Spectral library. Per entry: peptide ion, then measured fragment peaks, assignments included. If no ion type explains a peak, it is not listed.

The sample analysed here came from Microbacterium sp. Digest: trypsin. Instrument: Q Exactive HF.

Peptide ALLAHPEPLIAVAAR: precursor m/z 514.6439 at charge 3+
(110.072 78) immonium H,(143.118 24) AV-CO internal,(157.134 100) a2+,(158.092 19) y1-NH3+,(171.113 18) AV internal,(175.119 65) y1+,(185.128 41) b2+,(209.104 10) AH internal,(227.103 8) PE internal,(229.130 9) y2-NH3+,
(235.119 6) HP internal,(300.166 10) y3-NH3+,(317.194 46) y3+,(322.189 37) LAH internal,(324.154 7) PEP internal,(416.261 51) y4+,(487.300 99) y5+,(506.312 21) b5+,(600.378 42) y6+,(732.408 9) b7+,
(810.523 7) y8+,(829.455 8) b8+,(942.546 38) b9+,(1036.618 25) y10+
Assignment confidence: 99%